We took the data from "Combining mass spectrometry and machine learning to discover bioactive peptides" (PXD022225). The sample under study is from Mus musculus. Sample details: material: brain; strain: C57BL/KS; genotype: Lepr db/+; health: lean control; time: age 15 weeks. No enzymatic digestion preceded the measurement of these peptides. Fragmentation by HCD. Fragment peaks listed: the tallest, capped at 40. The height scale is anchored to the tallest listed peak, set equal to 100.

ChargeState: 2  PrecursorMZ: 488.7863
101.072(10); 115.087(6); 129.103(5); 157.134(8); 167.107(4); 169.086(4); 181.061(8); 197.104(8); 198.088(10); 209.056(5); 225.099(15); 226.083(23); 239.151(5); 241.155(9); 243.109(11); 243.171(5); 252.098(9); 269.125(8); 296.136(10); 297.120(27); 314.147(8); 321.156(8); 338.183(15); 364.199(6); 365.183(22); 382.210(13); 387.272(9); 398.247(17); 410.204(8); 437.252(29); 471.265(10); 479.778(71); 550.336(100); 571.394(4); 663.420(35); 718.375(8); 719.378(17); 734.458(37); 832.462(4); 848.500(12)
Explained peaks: y2 +RY (338.183); y3 +V (437.252); y4 +L (550.336); y5 +I (663.420); y6 +A (734.458); y7 +N (848.500); b2 +QN (243.109); b3 +A (314.147); b7^2 (398.247); y2-NH3 (321.156); b2-H2O (225.099); b2-NH3 (226.083); b3-H2O (296.136); b3-NH3 (297.120); b4-NH3 (410.204); a1 (101.072); p-H2O^2 (479.778)
Best match: QNAILVRY [90%]; alternatively QNALIVRY [5%]
I/L variants: identical fragment masses.
Modifications: none | Formula: C44H73N13O12 | Precursor mass error: +8.1 ppm | Bonds covered: 7 of 7 | Measured neutral mass: 975.558 Da | Order not fixed by the main ion series: none